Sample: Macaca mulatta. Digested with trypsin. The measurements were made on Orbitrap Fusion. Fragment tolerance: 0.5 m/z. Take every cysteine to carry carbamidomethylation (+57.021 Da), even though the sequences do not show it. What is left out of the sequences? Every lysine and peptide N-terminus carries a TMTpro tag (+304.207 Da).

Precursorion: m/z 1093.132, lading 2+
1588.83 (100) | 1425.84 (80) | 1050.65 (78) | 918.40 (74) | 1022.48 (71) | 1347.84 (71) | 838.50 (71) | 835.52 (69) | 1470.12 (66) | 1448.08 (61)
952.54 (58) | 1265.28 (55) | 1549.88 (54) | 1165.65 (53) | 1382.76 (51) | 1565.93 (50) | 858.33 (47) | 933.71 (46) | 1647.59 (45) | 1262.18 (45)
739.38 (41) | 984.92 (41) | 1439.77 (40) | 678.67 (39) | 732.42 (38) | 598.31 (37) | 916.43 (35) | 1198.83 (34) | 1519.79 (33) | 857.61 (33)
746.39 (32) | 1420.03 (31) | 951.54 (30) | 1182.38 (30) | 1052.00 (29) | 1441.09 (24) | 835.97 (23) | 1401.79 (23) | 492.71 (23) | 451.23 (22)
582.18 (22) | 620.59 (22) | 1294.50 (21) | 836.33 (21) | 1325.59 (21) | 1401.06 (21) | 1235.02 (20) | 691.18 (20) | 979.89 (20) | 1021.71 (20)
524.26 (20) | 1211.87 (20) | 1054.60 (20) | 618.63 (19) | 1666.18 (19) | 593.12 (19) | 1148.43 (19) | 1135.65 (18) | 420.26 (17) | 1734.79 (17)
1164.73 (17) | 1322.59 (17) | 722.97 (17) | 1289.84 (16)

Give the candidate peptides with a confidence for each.
DTVFALVNYIFFK
Match confidence: high
Other contenders: none close

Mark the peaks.
y1 +K 451.23
y2 +F 598.31
y5 +YIF 1021.71
y6 +N 1135.65
y8 +LV 1347.84
y10 +FA 1565.93
b1 +D 420.26
b5 838.50
b6 +L 951.54
b7 +V 1050.65
b8 +N 1164.73
y9-NH3 1401.79